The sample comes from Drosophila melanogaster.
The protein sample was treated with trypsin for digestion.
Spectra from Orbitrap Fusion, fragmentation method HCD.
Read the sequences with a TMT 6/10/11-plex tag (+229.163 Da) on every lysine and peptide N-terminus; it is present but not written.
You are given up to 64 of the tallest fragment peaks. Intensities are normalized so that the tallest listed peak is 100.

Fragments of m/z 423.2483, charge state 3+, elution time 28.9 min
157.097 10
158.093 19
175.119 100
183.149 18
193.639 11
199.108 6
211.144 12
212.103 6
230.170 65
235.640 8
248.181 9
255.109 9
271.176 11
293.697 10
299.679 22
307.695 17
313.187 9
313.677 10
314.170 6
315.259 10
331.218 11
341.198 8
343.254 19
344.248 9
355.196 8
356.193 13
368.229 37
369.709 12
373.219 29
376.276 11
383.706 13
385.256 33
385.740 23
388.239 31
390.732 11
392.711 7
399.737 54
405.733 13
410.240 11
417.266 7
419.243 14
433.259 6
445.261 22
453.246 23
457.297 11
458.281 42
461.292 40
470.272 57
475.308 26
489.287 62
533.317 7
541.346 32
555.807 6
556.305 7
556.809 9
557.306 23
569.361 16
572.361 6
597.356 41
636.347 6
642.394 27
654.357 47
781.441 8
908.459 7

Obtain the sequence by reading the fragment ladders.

The neutral mass of the precursor (m/z 423.2483, 3+) is 1266.723 Da.

y series read C-terminus first; origin at water plus a proton (19.018):
y1 175.119: +156.101 = R
y3 385.256: +210.137 = a gap (could be L/I + P, in either order)
y(n) 541.346: +156.090 = a gap (could be R, or G + V, in either order)
y(n) 642.394: +101.048 = T
Spacing between the final y ion and MH+: 625.34 = a gap, left open

The b-ion series, read from the N-terminus, with a start of 1.007 (one proton):
b1 331.218: +330.211 = T with the terminal +229.16
b2 388.239: +57.021 = G
b3 489.287: +101.048 = T

Given the precursor mass, the b ion at 489.287 and the y ion at 642.394 break bonds that are 137.06 apart: H

From these steps alone: TGTHT[156.090][210.137]R.

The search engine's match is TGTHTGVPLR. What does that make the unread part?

GV weighs 156.090, for the gap of 156.090.
PL weighs 210.137, for the gap of 210.137.
The whole peptide comes to 1266.725 Da, against 1266.723 measured.

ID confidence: 0.99
Peak identities: 158.093 = y1-17, 175.119 = y1, 230.170 = intact tag, 271.176 = y5^2, 313.187 = y6-17^2, 313.677 = b4^2, 331.218 = b1, 355.196 = b5-18^2, 368.229 = y3-17, 383.706 = b6-18^2, 385.256 = y3, 388.239 = b2, 392.711 = b6^2, 461.292 = a3, 489.287 = b3, 541.346 = y5, 642.394 = y6